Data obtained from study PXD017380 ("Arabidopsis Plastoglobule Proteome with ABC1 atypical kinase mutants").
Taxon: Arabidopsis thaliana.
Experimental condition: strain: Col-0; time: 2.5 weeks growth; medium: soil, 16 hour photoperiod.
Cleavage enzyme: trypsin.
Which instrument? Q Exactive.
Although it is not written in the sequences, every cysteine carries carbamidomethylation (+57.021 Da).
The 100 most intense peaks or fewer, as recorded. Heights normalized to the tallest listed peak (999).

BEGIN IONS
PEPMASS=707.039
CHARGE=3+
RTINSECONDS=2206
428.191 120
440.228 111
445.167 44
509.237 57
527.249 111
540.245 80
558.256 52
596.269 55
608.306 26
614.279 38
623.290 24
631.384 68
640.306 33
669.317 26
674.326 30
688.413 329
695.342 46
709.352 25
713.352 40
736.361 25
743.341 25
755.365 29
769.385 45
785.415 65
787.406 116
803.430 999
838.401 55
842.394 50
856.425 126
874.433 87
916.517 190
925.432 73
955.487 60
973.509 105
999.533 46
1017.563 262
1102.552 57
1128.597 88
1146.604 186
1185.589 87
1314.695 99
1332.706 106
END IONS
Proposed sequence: FISPNEVSVETIDGGNTIVK
Probability: 90%
Modified residues: none
Formula: C93H151N23O33
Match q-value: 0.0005
Residues the ladder does not order: F1-V7, G15-K20
Peak assignments: 527.249: int PNEVS, 631.384: y6, 688.413: y7, 769.385: b7-18, 785.415: y8-18, 787.406: b7, 803.430: y8, 856.425: b8-18, 874.433: b8, 916.517: y9, 955.487: b9-18, 973.509: b9, 1017.563: y10, 1102.552: b10, 1128.597: y11-18, 1146.604: y11, 1185.589: b11-18, 1314.695: y13-18, 1332.706: y13